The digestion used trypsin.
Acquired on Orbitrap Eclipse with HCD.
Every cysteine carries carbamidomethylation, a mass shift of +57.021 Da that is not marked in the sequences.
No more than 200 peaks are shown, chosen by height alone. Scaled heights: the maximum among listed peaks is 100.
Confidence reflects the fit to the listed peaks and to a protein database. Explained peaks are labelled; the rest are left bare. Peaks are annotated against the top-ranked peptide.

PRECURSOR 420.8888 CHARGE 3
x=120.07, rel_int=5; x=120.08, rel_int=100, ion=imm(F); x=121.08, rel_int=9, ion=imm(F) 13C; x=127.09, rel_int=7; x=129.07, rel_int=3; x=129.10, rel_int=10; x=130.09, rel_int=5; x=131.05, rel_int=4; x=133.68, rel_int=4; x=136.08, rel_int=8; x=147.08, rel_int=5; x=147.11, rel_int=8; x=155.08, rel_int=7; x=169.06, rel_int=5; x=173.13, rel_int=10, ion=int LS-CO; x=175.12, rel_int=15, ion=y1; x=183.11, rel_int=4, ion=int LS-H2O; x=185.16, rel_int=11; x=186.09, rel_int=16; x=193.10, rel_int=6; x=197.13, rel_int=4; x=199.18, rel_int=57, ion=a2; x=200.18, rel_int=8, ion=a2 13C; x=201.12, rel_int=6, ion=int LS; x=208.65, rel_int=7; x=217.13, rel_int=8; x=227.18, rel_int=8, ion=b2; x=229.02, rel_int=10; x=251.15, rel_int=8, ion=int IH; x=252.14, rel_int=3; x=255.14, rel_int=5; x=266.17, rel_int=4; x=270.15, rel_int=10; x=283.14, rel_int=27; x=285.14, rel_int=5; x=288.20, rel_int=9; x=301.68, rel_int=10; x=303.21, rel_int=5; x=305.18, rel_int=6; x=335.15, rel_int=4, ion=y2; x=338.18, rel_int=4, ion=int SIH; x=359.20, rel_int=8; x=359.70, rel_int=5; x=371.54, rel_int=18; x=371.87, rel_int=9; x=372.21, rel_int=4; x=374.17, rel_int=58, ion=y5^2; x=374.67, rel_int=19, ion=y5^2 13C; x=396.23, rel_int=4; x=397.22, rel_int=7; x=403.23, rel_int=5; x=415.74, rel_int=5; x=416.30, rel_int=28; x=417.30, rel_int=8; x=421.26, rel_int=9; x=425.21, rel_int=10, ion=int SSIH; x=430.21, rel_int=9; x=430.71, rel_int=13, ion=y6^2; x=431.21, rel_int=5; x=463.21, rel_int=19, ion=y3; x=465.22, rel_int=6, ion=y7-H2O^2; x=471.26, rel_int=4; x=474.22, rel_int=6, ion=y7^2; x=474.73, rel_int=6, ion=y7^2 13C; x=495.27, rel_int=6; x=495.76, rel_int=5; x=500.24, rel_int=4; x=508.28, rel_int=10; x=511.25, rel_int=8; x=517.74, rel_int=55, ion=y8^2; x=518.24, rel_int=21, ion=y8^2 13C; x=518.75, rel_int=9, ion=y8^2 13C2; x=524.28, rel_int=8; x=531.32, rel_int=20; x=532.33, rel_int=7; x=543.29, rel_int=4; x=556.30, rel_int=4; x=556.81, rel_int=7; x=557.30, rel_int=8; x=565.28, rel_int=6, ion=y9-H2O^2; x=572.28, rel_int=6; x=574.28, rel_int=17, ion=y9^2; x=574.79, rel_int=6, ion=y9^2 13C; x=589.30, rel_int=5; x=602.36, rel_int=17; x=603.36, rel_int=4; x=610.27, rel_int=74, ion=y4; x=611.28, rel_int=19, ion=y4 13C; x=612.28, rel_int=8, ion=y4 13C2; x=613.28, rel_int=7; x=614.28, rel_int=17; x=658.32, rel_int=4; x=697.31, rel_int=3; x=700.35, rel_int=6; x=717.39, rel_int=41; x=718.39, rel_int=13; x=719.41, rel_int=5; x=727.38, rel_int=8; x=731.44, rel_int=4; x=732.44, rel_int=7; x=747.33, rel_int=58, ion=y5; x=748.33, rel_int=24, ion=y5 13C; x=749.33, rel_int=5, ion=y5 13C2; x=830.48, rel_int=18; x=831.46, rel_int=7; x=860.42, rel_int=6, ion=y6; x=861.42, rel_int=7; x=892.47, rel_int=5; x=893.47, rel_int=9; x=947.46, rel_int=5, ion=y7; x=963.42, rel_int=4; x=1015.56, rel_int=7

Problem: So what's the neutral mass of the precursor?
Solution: The expression (m/z − 1.00728) × 3 evaluates to 1259.645 Da.

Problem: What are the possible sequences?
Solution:
1) LLSSIHFQCR [0.99]

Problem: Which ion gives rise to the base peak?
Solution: At m/z 120.08 the ion is imm(F), which denotes the immonium ion of phenylalanine.

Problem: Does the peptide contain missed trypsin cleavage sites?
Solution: None.